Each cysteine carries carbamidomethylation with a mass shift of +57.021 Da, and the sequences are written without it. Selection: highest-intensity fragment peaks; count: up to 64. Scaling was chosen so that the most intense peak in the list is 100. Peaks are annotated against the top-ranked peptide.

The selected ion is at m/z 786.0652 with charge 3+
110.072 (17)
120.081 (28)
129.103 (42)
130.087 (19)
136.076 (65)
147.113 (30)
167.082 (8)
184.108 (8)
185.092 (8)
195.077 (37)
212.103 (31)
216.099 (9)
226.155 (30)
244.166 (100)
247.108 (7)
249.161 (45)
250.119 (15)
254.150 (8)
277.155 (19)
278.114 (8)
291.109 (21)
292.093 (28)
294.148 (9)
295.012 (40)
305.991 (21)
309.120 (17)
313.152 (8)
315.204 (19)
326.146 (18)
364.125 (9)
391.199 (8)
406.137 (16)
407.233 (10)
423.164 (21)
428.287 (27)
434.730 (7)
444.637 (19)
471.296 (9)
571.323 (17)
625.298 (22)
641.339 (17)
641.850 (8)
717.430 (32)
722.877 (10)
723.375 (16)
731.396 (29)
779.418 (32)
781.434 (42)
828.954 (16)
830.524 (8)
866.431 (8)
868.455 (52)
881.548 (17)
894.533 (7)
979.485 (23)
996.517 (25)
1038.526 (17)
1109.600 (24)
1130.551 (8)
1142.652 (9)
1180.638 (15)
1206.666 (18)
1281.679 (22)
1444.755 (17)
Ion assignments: 244.166 = y2, 136.076 = immonium Y, 868.455 = y8, 249.161 = int(LY-CO), 129.103 = y1-H2O, 195.077 = b2-NH3, 779.418 = y14++, 212.103 = b2, 226.155 = y2-H2O, 147.113 = y1, 731.396 = y7, 428.287 = y4, 996.517 = y9, 1109.600 = y10, 979.485 = y9-NH3, 1281.679 = y12, 423.164 = b4-NH3, 315.204 = y3, 277.155 = int(LY), 130.087 = y1-NH3, 326.146 = b3, 309.120 = b3-NH3, 1444.755 = y13, 110.072 = immonium H, 641.339 = y12++, 828.954 = y15++, 723.375 = y13++ iso1, 1180.638 = y11, 722.877 = y13++, 184.108 = a2, 434.730 = y8++
Likeliest peptide: NPNNMQVLYTALQHSSELAPK as its M+1 isotope
Certainty: fairly high, 90%
PTMs: none | Bond coverage: 15 of 20 | Source protein: Integrator complex subunit 1 (INTS1, Q8N201) | Location: 455-475 | Neutral mass: 2355.174 Da (M+1 peak)

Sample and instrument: This one is from Homo sapiens. Digest: trypsin. Note that fragmentation was by HCD.